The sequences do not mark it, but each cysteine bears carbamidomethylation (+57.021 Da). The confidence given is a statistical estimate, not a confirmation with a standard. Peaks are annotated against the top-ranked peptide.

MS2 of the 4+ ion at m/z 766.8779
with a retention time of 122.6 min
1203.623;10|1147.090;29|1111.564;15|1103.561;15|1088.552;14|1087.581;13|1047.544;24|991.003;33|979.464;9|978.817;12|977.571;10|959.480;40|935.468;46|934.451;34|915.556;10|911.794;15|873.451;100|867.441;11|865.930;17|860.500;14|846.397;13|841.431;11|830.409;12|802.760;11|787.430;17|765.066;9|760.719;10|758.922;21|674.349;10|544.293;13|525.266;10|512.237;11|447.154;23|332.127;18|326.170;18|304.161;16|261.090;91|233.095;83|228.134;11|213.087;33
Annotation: [(304.161, "y2 +ER"), (674.349, "y5 +IQE"), (787.430, "y6 +L"), (959.480, "y8 +GD"), (1087.581, "y9 +K"), (544.293, "y9^2"), (830.409, "y14^2"), (865.930, "y15^2 +A"), (934.451, "y16^2 +H"), (991.003, "y17^2 +L"), (1047.544, "y18^2 +I"), (1111.564, "y19^2 +Q"), (1147.090, "y20^2 +A"), (765.066, "y20^3"), (1203.623, "y21^2 +L"), (802.760, "y21^3"), (873.451, "y23^3 +PD"), (911.794, "y24^3 +D"), (935.468, "y25^3 +A"), (261.090, "b2 +ME"), (332.127, "b3 +A"), (447.154, "b4 +D"), (233.095, "a2"), (213.087, "internal-DP"), (228.134, "internal-LN"), (326.170, "internal-PDL"), (525.266, "internal-PDLAQ")]
What it could be:
  MEADPDLAQILHALNETDKGDLIQEER, 99%
Elemental formula: C129H210N36O48S | Theoretical neutral mass: 3063.4819 Da | Mass error: +0.2 ppm | Explained intensity: 82% | Neutral mass: 3063.482 Da | Stretches of unproven order: M1-E2, P5-D6, L14-D18, G20-D21, I23-E25, E26-R27

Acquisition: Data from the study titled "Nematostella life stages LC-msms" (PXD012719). The analysed material came from Nematostella vectensis. For digestion, trypsin was used. Spectra were recorded on Q Exactive using HCD fragmentation.